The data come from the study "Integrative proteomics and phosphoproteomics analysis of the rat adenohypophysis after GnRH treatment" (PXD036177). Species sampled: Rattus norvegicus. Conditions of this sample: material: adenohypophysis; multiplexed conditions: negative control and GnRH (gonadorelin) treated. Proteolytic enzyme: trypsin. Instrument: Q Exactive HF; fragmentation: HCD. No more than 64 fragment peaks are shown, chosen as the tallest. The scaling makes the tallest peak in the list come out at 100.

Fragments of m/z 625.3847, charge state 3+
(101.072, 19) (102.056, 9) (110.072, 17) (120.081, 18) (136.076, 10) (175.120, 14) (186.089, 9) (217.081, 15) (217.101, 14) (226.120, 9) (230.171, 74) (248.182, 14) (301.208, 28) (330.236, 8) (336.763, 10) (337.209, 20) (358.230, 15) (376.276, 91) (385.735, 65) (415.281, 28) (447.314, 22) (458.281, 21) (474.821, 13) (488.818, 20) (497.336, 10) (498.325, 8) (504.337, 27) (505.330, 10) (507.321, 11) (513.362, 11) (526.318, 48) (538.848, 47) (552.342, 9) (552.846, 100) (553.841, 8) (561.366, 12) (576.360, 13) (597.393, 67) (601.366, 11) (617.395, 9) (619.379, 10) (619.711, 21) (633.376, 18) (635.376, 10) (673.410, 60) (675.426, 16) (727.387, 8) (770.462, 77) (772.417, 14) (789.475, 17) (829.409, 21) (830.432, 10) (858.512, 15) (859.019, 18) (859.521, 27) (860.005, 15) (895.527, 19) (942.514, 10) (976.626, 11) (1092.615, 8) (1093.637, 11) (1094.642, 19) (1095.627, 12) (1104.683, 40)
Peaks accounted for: y(1) (376.276) | y(2) (447.314) | y(3) (576.360) | y(4) (673.410) | y(4)^2 (337.209) | y(5) (770.462) | y(5)^2 (385.735) | b(3)^2 (415.281) | b(4) (976.626) | b(4)^2 (488.818) | b(5) (1104.683) | b(5)^2 (552.846) | b(6)^2 (601.366) | parent-18^3 (619.379) | parent-17^3 (619.711) | internal QP (226.120) | imm(Q) (101.072) | imm(E) (102.056) | imm(F) (120.081) | whole tag (230.171)
Candidates:
- [+229.1629]-K[+229.1629]IEFQPPEAK[+229.1629] (0.99)
Mods: a TMT 6/10/11-plex tag on the N-terminus, a TMT 6/10/11-plex tag on K1 and a TMT 6/10/11-plex tag on K10
Theoretical neutral mass: 1873.1282 Da
Mass error: +2.2 ppm
Backbone bonds with an ion: 7 of 9
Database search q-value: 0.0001
Residues whose order the peaks leave open: K1-E3